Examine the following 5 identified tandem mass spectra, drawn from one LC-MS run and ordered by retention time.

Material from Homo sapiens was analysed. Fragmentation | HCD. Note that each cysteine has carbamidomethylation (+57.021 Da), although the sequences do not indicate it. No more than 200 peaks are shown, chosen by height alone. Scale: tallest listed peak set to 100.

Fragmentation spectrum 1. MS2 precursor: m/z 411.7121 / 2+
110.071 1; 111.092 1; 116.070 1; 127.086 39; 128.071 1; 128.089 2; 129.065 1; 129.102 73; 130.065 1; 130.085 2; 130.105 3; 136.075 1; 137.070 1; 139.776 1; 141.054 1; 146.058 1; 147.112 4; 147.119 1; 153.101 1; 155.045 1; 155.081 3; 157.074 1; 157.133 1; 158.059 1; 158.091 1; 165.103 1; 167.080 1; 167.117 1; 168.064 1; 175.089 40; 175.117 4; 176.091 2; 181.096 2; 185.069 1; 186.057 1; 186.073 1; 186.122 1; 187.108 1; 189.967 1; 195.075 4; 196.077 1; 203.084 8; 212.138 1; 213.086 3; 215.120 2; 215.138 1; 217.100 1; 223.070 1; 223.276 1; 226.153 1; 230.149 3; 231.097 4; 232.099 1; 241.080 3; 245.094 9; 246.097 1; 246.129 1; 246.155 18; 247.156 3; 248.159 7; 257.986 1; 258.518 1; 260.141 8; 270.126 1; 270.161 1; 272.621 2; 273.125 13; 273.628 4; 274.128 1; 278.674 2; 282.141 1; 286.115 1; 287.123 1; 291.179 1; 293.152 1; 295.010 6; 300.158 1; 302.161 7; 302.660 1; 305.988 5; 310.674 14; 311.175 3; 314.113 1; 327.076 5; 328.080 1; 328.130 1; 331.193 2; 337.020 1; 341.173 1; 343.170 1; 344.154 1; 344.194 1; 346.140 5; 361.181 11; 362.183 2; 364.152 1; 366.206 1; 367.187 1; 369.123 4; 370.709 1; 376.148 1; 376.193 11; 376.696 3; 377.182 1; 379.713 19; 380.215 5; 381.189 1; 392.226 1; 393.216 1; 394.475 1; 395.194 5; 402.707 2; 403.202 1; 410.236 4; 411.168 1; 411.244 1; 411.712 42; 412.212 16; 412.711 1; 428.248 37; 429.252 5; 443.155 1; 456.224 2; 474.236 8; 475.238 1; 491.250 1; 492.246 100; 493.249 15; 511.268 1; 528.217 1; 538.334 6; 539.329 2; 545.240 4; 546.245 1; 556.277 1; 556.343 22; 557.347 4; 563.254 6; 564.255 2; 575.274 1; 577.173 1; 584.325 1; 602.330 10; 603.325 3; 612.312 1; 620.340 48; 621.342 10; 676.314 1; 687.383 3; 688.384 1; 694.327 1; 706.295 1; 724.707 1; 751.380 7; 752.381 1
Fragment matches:
y1 +K	147.112
y2 +T	248.159
y3 +M[+15.9949]	395.194
y4 +P	492.246
y5 +K	620.340
y5^2+	310.674
y6 +M	751.380
y6^2+	376.193
b2 +AM	203.084
b6	676.314
y1-H2O	129.102
y1-NH3	130.085
y2-H2O	230.149
y3-CH4SO	331.193
y3-H2O	377.182
y4-CH4SO	428.248
y4-H2O	474.236
y5-CH4SO	556.343
y5-H2O	602.330
y5-CH4SO^2+	278.674
y5-NH3^2+	302.161
y6-CH4SO	687.383
y6-CH4SO^2+	344.194
y6-H2O^2+	367.187
b5-CH4SO	511.268
b6-CH4SO	612.312
a2	175.089
precursor-CH4SO^2+	379.713
precursor-H2O^2+	402.707
precursor-NH3^2+	403.202
precursor^2+	411.712
int(PM[+15.9949]-CO)	217.100
int(KP)	226.153
int(PM[+15.9949])	245.094
int(MK)	260.141
int(PM[+15.9949]T-H2O)	328.130
int(PM[+15.9949]T)	346.140
y1-H2O 13C	130.105
a2 13C	176.091
int(PM[+15.9949]) 13C	246.097
y5-NH3^2+ 13C	302.660
y5^2+ 13C	311.175
y6^2+ 13C	376.696
precursor-CH4SO^2+ 13C	380.215
precursor^2+ 13C	412.212
precursor^2+ 13C2	412.711
y4-CH4SO 13C	429.252
y4-H2O 13C	475.238
y4 13C	493.249
y5-CH4SO 13C	557.347
y5 13C	621.342
y6-CH4SO 13C	688.384
y6 13C	752.381
Hits:
1) AMKPM[+15.9949]TK (prob. 0.99)
Modifications: oxidation on M5
Calculated mass: 821.4139 Da
Precursor mass error: -5.2 ppm
Share of listed intensity explained: 73%
Source protein: ADP-ribosylation factor-like protein 6-interacting protein 4 (ARL6IP4, Q66PJ3)
Order not shown by the fragments: none

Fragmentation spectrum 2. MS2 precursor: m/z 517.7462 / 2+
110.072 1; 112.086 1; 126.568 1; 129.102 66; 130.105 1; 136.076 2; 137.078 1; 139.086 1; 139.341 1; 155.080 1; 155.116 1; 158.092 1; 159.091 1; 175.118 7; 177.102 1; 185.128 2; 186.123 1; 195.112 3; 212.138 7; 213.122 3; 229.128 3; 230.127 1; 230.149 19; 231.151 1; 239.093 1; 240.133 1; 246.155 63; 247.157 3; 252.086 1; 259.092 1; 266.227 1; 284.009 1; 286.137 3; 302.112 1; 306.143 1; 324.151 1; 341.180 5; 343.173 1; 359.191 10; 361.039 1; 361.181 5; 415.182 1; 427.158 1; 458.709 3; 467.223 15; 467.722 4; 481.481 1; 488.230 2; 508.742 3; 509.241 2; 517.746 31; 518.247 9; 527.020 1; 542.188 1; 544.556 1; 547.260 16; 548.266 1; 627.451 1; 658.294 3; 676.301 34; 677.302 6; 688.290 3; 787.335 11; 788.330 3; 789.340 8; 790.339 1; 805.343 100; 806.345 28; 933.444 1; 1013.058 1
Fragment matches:
y1 +R	175.118
y2 +A	246.155
y3 +D	361.181
y4 +W	547.260
y5 +E	676.301
y6 +E	805.343
y7 +K	933.444
y7^2+	467.223
b2 +TK	230.149
b3 +E	359.191
b4 +E	488.230
b6 +WD	789.340
y1-NH3	158.092
y2-NH3	229.128
y3-H2O	343.173
y5-H2O	658.294
y6-H2O	787.335
y7-NH3^2+	458.709
b2-H2O	212.138
b2-NH3	213.122
b3-H2O	341.180
precursor-H2O^2+	508.742
precursor^2+	517.746
int(EE)	259.092
int(WD)	302.112
R-NH3 immonium	112.086
W immonium	159.091
b2 13C	231.151
y2 13C	247.157
y7^2+ 13C	467.722
precursor-H2O^2+ 13C	509.241
precursor^2+ 13C	518.247
y4 13C	548.266
y5 13C	677.302
b6 13C	790.339
y6 13C	806.345
Hits:
1) TKEEWDAR (prob. 0.99)
Modifications: none
Calculated mass: 1033.4829 Da
Precursor mass error: -4.9 ppm
Share of listed intensity explained: 80%
Source protein: ADP-ribosylation factor-like protein 6-interacting protein 4 (ARL6IP4, Q66PJ3)
Order not shown by the fragments: none

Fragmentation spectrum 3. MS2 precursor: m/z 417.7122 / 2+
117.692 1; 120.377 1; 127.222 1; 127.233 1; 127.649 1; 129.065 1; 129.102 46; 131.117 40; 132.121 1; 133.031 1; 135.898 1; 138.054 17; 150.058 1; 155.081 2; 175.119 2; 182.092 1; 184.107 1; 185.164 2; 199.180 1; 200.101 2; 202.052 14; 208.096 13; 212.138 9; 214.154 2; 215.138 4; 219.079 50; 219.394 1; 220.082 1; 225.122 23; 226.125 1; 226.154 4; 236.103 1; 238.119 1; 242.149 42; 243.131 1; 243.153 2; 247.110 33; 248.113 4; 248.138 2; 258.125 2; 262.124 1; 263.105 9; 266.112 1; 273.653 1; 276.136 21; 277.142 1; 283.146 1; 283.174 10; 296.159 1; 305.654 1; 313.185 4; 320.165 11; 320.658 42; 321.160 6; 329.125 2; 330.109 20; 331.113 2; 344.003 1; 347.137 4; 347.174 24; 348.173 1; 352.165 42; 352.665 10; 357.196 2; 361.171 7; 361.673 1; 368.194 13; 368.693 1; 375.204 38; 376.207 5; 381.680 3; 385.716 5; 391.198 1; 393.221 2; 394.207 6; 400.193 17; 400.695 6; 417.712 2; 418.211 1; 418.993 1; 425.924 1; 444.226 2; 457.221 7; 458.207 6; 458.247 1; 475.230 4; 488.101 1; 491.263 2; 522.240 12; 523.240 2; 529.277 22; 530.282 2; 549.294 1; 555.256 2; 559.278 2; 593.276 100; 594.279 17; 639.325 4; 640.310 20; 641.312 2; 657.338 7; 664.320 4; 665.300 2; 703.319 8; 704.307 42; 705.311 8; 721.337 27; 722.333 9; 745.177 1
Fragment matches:
y1 +M	150.058
y2 +P	247.110
y3 +K	375.204
y4 +M[+15.9949]	522.240
y5 +A	593.276
y6 +Q	721.337
y6^2+	361.171
b2 +IQ	242.149
b3 +A	313.185
y3-H2O	357.196
y5-CH4SO	529.277
y6-CH4SO	657.338
y6-NH3	704.307
b2-NH3	225.122
b3-NH3	296.159
a2	214.154
precursor-CH4SO^2+	385.716
precursor^2+	417.712
int(QAM[+15.9949])	347.137
int(AM[+15.9949]K)	347.174
int(AM[+15.9949]KP)	444.226
int(QAM[+15.9949]K)	475.230
b2-NH3 13C	226.125
b2 13C	243.153
y2 13C	248.113
y6^2+ 13C	361.673
y3 13C	376.207
precursor^2+ 13C	418.211
y4 13C	523.240
y5-CH4SO 13C	530.282
y5 13C	594.279
y6-NH3 13C	705.311
Hits:
1) IQAM[+15.9949]KPM (prob. 0.85)
2) IQAMKPM[+15.9949] (prob. 0.15)
Modifications: oxidation on M4
Calculated mass: 833.4139 Da
Precursor mass error: -4.9 ppm
Share of listed intensity explained: 46%
Source protein: ADP-ribosylation factor-like protein 6-interacting protein 4 (ARL6IP4, Q66PJ3)
Order not shown by the fragments: none

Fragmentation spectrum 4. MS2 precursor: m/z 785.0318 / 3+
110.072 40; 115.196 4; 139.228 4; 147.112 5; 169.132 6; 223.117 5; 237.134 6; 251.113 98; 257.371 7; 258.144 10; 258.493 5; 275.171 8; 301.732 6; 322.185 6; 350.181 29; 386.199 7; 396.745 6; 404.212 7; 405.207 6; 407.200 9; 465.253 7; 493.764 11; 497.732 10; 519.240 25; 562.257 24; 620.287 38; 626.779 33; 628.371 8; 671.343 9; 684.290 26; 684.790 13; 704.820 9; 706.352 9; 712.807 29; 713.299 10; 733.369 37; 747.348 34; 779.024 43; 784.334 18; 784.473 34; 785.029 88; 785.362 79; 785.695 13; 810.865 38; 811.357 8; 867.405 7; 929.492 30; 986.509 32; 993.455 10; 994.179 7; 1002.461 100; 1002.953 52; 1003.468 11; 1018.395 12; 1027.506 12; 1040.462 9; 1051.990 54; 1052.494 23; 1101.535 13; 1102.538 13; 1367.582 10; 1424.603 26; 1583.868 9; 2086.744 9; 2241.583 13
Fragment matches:
y1 +K	147.112
y2 +Q	275.171
y3 +E	404.212
y4 +D	519.240
y5 +T	620.287
y6 +L	733.369
y8 +PV	929.492
y8^2+	465.253
y9 +G	986.509
y9^2+	493.764
y10 +D	1101.535
b8^2+	497.732
b9^2+ +E	562.257
b10^2+ +E	626.779
b11 +D	1367.582
b11^2+	684.290
b12 +G	1424.603
b12^2+	712.807
b14^2+ +PV	810.865
b15^2+ +L	867.405
y2-NH3	258.144
y3-H2O	386.199
precursor-H2O^3+	779.024
precursor^3+	785.029
H immonium	110.072
b11^2+ 13C	684.790
precursor^3+ 13C	785.362
precursor^3+ 13C2	785.695
y10 13C	1102.538
Hits:
1) [+42.0106]-QWHRSAGEEEDGPVLTDEQK (prob. 0.90)
Modifications: acetylation on the N-terminus
Calculated mass: 2352.0618 Da
Precursor mass error: +5.0 ppm
Share of listed intensity explained: 52%
Source protein: ADP-ribosylation factor-like protein 6-interacting protein 4 (ARL6IP4, Q66PJ3)
Order not shown by the fragments: Q1-E8, P13-V14

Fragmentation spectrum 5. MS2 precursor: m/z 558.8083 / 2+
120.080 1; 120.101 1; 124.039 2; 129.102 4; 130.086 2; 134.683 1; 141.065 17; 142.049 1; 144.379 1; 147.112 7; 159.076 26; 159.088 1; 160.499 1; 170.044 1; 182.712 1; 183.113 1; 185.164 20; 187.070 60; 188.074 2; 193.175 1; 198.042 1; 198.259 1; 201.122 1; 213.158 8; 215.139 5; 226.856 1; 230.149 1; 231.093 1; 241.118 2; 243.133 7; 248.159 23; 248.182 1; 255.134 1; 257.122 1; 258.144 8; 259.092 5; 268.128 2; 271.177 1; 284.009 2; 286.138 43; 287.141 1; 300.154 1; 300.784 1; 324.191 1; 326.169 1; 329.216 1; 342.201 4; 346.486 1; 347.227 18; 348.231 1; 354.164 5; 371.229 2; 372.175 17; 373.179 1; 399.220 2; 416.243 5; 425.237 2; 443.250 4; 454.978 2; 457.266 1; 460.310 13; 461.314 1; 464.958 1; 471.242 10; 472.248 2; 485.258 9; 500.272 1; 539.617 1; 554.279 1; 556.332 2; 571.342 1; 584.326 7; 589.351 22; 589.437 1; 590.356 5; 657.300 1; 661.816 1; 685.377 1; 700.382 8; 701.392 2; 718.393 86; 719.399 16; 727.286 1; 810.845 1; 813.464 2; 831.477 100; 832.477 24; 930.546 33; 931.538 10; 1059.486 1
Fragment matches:
y1 +K	147.112
y2 +T	248.159
y3 +V	347.227
y4 +I	460.310
y5 +E	589.351
y6 +E	718.393
y7 +L	831.477
y7^2+	416.243
y8 +V	930.546
b2 +GE	187.070
b3 +V	286.138
b4 +L	399.220
b6 +EE	657.300
y1-H2O	129.102
y1-NH3	130.086
y2-H2O	230.149
y3-H2O	329.216
y5-H2O	571.342
y6-H2O	700.382
y7-H2O	813.464
y8-NH3^2+	457.266
b3-H2O	268.128
a2	159.076
a3	258.144
a4	371.229
int(VT-H2O)	183.113
int(VL-CO)	185.164
int(VT)	201.122
int(VL)	213.158
int(LE-CO)	215.139
int(LE)	243.133
int(EE)	259.092
int(EVL-H2O)	324.191
int(EVL)	342.201
int(LEE-H2O)	354.164
int(LEE)	372.175
int(EIVT)	443.250
int(EVLE)	471.242
int(LEEI)	485.258
b2 13C	188.074
b3 13C	287.141
y3 13C	348.231
int(LEE) 13C	373.179
y4 13C	461.314
int(EVLE) 13C	472.248
y5 13C	590.356
y6 13C	719.399
y7 13C	832.477
Hits:
1) GEVLEEIVTK (prob. 0.99)
Modifications: none
Calculated mass: 1115.6074 Da
Precursor mass error: -4.8 ppm
Share of listed intensity explained: 89%
Source protein: ADP-ribosylation factor-like protein 6-interacting protein 4 (ARL6IP4, Q66PJ3)
Order not shown by the fragments: G1-E2